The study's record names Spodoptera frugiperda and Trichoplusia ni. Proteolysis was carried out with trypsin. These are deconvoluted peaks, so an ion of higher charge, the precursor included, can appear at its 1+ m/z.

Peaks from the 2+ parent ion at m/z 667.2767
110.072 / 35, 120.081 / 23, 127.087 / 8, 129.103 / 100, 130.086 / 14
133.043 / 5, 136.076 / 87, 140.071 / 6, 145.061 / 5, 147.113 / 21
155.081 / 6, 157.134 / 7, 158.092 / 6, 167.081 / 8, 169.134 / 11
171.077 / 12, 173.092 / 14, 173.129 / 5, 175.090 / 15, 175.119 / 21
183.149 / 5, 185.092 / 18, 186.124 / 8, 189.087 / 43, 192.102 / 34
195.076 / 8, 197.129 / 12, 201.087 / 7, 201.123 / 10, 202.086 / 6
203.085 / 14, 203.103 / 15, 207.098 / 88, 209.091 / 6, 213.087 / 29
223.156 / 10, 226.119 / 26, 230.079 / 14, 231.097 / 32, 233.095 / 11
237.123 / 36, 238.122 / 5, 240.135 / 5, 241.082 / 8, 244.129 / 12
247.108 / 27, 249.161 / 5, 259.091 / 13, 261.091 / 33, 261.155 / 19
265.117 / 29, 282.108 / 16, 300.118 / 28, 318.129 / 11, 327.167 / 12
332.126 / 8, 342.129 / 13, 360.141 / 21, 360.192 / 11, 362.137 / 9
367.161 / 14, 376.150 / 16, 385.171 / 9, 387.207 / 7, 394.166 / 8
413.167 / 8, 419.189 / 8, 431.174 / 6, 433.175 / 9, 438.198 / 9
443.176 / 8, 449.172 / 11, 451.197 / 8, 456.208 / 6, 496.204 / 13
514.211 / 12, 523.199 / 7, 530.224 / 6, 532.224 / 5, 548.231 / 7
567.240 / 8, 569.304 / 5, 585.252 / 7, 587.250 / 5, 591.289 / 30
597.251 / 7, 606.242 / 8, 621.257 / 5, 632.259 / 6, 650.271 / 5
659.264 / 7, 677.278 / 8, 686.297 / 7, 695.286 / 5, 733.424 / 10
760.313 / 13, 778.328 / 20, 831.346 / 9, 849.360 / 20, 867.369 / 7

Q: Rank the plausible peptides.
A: YTEETATAMETS (prob. 0.99)

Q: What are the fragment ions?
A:
m/z 136.076: imm(Y)
m/z 189.087: y2-H2O
m/z 207.098: y2
m/z 226.119: internal ATA-H2O
m/z 237.123: a2
m/z 244.129: internal ATA
m/z 247.108: b2-H2O
m/z 265.117: b2
m/z 318.129: y3-H2O
m/z 332.126: internal AME
m/z 342.129: internal TEE-H2O
m/z 360.141: internal TEE
m/z 362.137: internal MET
m/z 376.150: b3-H2O
m/z 394.166: b3
m/z 431.174: internal EETA
m/z 433.175: internal TAME
m/z 449.172: y4-H2O
m/z 523.199: b4
m/z 606.242: b5-H2O
m/z 621.257: y6-H2O
m/z 677.278: b6-H2O
m/z 695.286: b6
m/z 778.328: b7-H2O
m/z 849.360: b8-H2O
m/z 867.369: b8